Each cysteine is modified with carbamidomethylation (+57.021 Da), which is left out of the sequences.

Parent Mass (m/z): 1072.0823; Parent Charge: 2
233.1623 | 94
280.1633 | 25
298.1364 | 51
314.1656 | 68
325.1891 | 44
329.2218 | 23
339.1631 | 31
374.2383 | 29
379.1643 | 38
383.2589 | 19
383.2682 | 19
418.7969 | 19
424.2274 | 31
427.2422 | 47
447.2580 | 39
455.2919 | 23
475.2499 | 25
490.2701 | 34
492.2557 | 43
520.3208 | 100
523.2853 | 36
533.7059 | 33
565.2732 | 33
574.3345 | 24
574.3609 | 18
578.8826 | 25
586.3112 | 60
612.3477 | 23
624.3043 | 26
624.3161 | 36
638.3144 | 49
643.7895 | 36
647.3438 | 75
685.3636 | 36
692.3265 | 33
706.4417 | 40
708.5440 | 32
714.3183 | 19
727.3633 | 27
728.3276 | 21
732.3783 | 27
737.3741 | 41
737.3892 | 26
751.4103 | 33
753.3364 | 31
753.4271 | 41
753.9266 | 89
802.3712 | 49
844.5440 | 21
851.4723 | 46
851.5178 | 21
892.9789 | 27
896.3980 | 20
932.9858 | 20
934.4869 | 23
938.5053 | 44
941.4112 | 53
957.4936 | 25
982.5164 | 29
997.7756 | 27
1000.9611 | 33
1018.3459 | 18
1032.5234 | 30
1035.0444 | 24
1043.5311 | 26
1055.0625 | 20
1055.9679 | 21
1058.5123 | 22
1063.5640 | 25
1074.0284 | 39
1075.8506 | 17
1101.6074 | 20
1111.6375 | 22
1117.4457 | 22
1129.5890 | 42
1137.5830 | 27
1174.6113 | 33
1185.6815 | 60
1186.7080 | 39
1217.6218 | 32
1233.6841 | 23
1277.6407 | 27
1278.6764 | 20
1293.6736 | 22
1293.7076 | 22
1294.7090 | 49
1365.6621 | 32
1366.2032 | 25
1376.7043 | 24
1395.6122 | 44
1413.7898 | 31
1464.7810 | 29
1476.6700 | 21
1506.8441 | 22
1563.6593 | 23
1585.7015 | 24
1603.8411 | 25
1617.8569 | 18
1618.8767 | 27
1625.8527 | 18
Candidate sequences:
#1 FIYVDVLPEEAVGPVRPSR [0.90]
Modifications: none
Chemical formula: C99H155N25O28
Bonds covered: 6 of 18
Protein match: SAM and SH3 domain-containing protein 3 (Sash3, Q8K352)
Position in protein: 226-244
Labelled peaks:
* 233.1623 = a2
* 424.2274 = b3
* 523.2853 = b4
* 638.3144 = b5
* 647.3438 = y12++
* 737.3892 = b6
* 751.4103 = y7-NH3
* 753.4271 = y14++
* 851.4723 = y16-H2O++
* 892.9789 = b16++
* 932.9858 = b17-NH3++
* 1063.5640 = precursor-NH3++
* 1293.7076 = y12
* 1603.8411 = y15-NH3

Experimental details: organism=Mus musculus. The study asks how macrophage metabolism and proteome are reprogrammed in two mouse models of beta-globin disorders: Berkeley sickle cell mice (Berk-ss) and beta-thalassemia mice (Hbbth3/+). Both are compared with background C57BL6/J mice. Spleen macrophages, liver macrophages and peripheral blood mononuclear cells were profiled by metabolomics and proteomics. The protease used was trypsin. Instrument | timsTOF Pro 2.